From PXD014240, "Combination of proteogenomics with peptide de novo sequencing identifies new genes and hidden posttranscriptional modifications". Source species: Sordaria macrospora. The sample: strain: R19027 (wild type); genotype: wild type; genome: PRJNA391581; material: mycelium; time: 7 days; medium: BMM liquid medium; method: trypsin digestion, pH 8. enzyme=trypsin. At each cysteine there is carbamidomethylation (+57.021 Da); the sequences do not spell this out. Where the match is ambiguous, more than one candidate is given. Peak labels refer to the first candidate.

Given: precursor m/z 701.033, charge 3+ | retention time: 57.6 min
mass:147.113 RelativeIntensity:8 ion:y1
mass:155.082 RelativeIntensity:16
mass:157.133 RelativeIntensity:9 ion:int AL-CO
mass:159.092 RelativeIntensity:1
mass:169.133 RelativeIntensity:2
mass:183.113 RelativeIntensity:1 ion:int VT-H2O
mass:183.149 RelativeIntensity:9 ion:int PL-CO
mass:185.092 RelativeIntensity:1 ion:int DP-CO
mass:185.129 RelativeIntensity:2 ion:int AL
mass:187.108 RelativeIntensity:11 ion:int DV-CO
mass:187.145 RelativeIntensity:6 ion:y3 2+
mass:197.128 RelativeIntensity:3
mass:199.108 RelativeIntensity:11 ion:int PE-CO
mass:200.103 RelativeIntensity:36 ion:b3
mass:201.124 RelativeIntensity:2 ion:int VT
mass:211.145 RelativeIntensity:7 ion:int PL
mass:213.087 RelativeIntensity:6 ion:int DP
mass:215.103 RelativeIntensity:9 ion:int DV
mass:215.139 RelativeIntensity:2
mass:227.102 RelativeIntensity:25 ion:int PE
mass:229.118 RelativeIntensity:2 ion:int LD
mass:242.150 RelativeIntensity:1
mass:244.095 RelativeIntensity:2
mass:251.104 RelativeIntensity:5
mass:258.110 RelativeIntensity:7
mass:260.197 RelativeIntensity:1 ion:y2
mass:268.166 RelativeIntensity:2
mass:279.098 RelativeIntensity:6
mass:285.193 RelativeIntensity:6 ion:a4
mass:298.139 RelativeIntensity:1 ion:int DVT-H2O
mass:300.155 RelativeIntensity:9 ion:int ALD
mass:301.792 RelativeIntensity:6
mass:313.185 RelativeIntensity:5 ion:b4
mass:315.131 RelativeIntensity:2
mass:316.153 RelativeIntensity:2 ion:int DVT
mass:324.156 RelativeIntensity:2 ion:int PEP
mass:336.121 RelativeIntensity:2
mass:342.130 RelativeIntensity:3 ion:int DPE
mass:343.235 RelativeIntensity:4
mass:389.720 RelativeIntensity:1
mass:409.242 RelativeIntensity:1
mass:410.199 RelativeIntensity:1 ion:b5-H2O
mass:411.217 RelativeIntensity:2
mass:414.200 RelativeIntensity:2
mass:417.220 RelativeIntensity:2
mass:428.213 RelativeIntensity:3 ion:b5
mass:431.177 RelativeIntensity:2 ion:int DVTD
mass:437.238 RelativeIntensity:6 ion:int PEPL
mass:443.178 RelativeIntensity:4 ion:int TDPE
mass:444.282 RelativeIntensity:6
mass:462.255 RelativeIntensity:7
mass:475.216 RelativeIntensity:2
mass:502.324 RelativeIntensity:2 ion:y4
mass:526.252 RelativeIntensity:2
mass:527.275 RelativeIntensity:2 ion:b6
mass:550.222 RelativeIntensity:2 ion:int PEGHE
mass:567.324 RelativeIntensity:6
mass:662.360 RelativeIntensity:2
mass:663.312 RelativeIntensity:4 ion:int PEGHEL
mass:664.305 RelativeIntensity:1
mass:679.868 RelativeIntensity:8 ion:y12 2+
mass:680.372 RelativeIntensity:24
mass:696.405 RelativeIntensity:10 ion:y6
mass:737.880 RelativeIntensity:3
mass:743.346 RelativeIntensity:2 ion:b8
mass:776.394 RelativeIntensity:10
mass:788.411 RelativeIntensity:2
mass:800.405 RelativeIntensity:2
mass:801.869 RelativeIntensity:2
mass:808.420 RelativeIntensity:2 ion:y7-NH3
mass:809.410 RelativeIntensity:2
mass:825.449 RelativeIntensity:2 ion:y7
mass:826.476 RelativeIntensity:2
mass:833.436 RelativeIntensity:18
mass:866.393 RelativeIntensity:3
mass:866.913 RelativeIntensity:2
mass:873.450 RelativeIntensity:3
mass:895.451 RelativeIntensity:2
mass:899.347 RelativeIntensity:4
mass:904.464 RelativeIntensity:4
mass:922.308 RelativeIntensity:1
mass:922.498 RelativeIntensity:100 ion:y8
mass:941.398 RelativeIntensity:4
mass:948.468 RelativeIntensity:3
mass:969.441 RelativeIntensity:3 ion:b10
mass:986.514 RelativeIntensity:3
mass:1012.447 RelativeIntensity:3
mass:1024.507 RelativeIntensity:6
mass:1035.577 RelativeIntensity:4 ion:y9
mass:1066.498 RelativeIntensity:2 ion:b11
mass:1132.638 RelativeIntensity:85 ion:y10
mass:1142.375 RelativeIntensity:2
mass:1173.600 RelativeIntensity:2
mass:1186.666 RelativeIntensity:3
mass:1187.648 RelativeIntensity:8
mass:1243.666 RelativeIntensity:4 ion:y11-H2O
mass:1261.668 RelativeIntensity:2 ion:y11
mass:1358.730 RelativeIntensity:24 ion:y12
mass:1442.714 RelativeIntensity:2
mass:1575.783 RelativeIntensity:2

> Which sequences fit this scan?
GAALDVTDPEPLPEGHELLK
Confidence: high, 99%